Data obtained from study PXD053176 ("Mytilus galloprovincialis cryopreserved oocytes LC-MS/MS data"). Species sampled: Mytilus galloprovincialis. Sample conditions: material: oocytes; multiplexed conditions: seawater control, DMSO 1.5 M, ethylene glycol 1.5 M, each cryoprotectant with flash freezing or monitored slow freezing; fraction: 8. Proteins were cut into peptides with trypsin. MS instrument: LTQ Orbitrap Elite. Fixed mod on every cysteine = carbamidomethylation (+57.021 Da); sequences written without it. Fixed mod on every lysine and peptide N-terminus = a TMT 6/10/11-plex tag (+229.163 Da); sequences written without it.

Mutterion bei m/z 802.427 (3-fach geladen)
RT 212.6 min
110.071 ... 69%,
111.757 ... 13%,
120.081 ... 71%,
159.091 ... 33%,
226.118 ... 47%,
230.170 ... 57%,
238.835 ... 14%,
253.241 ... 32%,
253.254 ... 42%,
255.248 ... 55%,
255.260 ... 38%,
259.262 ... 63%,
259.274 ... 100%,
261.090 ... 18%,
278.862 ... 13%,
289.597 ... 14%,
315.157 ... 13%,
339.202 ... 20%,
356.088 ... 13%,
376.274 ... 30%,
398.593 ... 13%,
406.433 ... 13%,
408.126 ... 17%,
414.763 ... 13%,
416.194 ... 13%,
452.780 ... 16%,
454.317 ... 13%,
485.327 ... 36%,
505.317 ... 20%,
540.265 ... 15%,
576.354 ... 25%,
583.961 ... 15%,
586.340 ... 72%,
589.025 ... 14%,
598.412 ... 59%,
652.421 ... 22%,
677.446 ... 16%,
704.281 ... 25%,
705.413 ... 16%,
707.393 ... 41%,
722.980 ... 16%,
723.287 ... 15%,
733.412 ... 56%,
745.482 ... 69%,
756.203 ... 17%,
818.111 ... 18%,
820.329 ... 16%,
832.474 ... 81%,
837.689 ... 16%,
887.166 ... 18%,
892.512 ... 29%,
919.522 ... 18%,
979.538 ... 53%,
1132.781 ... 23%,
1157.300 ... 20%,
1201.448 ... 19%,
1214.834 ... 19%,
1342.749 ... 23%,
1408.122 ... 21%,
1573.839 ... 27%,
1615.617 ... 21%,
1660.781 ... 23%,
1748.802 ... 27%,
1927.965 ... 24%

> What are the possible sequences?
#1 ALALFM(+15.99)MEFSQAIMAEK (good)

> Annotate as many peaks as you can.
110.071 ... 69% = unknown,
111.757 ... 13% = unknown,
120.081 ... 71% = imm F,
159.091 ... 33% = unknown,
226.118 ... 47% = unknown,
230.170 ... 57% = cleaved tag,
238.835 ... 14% = unknown,
253.241 ... 32% = unknown,
253.254 ... 42% = unknown,
255.248 ... 55% = unknown,
255.260 ... 38% = unknown,
259.262 ... 63% = unknown,
259.274 ... 100% = unknown,
261.090 ... 18% = unknown,
278.862 ... 13% = unknown,
289.597 ... 14% = unknown,
315.157 ... 13% = unknown,
339.202 ... 20% = unknown,
356.088 ... 13% = unknown,
376.274 ... 30% = y1,
398.593 ... 13% = unknown,
406.433 ... 13% = unknown,
408.126 ... 17% = internal M(+15.99)ME,
414.763 ... 13% = unknown,
416.194 ... 13% = unknown,
452.780 ... 16% = unknown,
454.317 ... 13% = unknown,
485.327 ... 36% = b3,
505.317 ... 20% = y2,
540.265 ... 15% = unknown,
576.354 ... 25% = y3,
583.961 ... 15% = unknown,
586.340 ... 72% = unknown,
589.025 ... 14% = unknown,
598.412 ... 59% = b4,
652.421 ... 22% = unknown,
677.446 ... 16% = unknown,
704.281 ... 25% = unknown,
705.413 ... 16% = unknown,
707.393 ... 41% = y4,
722.980 ... 16% = unknown,
723.287 ... 15% = unknown,
733.412 ... 56% = unknown,
745.482 ... 69% = b5,
756.203 ... 17% = unknown,
818.111 ... 18% = unknown,
820.329 ... 16% = unknown,
832.474 ... 81% = unknown,
837.689 ... 16% = unknown,
887.166 ... 18% = unknown,
892.512 ... 29% = b6,
919.522 ... 18% = unknown,
979.538 ... 53% = unknown,
1132.781 ... 23% = unknown,
1157.300 ... 20% = unknown,
1201.448 ... 19% = unknown,
1214.834 ... 19% = unknown,
1342.749 ... 23% = unknown,
1408.122 ... 21% = unknown,
1573.839 ... 27% = unknown,
1615.617 ... 21% = unknown,
1660.781 ... 23% = y12,
1748.802 ... 27% = unknown,
1927.965 ... 24% = unknown

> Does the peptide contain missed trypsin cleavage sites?
Count: 0.

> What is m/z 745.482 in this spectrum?
You are looking at b5 at m/z 745.482, which corresponds to the first 5 residues (ALALF), charge 1+.